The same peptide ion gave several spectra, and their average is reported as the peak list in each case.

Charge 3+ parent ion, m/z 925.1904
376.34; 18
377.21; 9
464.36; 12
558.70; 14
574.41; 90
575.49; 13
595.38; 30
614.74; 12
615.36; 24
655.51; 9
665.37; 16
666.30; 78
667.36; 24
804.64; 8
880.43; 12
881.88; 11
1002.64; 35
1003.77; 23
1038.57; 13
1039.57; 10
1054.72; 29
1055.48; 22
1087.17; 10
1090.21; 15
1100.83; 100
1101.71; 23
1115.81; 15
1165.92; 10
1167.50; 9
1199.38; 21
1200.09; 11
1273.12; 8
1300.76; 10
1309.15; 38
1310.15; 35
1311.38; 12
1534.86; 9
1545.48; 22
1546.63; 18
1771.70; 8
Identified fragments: 376.34 y1; 574.41 y3; 1002.64 y5; 1115.81 y6; 558.70 y6^2+; 804.64 y10^2+; 1054.72 y14^2+; 1090.21 y15^2+; 1199.38 y17^2+; 464.36 b2; 595.38 b3; 666.30 b4; 1038.57 b7; 665.37 b9^2+; 1100.83 b15^2+; 1200.09 b17^2+; 575.49 y3 M+1; 667.36 b4 M+1; 1003.77 y5 M+1; 1039.57 b7 M+1
Likeliest peptide: [+229.1629]-FSMAPFQQYTDLLAK[+229.1629]PTK[+229.1629] 0.99
Explained intensity: 65%; Order not fixed by the main ion series: P5-Q7, T10-L12, A14-K15, P16-T17

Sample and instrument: Derived from Zea mays. Precursor fragmentation: CID. The fragment scans are low resolution (about ±0.5 m/z).